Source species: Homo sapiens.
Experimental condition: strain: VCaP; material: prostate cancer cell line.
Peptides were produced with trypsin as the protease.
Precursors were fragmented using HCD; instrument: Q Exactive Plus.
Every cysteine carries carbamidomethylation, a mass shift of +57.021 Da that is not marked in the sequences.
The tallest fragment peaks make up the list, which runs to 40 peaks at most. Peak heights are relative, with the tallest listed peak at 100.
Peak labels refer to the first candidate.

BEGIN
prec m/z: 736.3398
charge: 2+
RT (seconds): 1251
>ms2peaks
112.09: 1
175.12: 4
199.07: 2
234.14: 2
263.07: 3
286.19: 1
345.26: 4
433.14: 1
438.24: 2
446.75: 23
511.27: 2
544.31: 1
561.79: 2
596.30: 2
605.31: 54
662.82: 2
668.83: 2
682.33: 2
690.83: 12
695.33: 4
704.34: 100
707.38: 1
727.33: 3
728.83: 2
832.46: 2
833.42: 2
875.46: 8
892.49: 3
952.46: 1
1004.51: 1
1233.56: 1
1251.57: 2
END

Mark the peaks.
imm. R-17 (112.09); y_1 (175.12); b_2-64 (199.07); b_2 (263.07); y_2 (345.26); b_4-18 (433.14); y_7-17^2 (438.24); y_7^2 (446.75); y_8^2 (511.27); y_4-17 (544.31); y_9^2 (561.79); y_10-18^2 (596.30); y_10^2 (605.31); y_11^2 (662.82); precursor-64^2 (704.34); y_5-17 (707.38); precursor-18^2 (727.33); y_7-17 (875.46); y_7 (892.49); y_8-17 (1004.51); b_11-64 (1233.56)

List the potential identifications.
{"M[Oxidation]DSTEPAYSEK[Trimethyl]R": 0.90}

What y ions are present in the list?
y1, y2, y7, y8, y9, y10 and y11.